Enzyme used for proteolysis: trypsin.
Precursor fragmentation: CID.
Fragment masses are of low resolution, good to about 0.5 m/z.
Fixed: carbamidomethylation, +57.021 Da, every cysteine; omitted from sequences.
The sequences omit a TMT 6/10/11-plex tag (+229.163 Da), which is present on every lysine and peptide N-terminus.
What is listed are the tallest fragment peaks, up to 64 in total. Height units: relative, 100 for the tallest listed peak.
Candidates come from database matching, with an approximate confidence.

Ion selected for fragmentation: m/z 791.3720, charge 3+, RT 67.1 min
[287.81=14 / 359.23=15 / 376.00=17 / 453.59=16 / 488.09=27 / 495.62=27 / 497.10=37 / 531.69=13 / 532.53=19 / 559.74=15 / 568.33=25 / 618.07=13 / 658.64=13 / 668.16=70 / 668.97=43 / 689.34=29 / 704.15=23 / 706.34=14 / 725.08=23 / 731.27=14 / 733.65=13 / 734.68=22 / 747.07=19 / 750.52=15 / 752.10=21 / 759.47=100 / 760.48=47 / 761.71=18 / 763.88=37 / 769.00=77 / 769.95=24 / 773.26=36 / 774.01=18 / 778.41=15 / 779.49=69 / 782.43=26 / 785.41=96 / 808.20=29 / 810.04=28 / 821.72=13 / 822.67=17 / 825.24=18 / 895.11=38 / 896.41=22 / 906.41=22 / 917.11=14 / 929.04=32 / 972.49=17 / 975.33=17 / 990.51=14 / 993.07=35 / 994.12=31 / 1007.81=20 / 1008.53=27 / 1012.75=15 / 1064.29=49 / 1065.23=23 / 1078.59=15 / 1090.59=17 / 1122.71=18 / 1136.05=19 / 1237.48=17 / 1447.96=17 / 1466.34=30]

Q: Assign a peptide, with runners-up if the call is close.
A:
#1 ENSTFSINDAASHTSTMSSR (very high, 99%)

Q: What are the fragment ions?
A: 453.59 y8++ | 497.10 y9++ | 532.53 y10++ | 568.33 y11++ | 668.16 y6 | 733.65 b12++ | 752.10 y7-NH3 | 769.00 y7 | 769.95 y7 13C | 782.43 y15++ | 785.41 precursor-H2O+++ | 808.20 b5 | 895.11 b6 | 896.41 b15++ | 993.07 y9 | 1007.81 y19++ | 1012.75 b17++ | 1064.29 y10 | 1065.23 y10 13C | 1237.48 b9 | 1466.34 b12

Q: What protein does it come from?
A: Signal-induced proliferation-associated 1-like protein 1 (SIPA1L1, O43166, Homo sapiens), residues 1410 to 1429; it is shared, with other genes numbering 1.

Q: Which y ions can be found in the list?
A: y6, y7, y8, y9, y10, y11, y15 and y19.

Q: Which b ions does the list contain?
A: b5, b6, b9, b12, b15 and b17.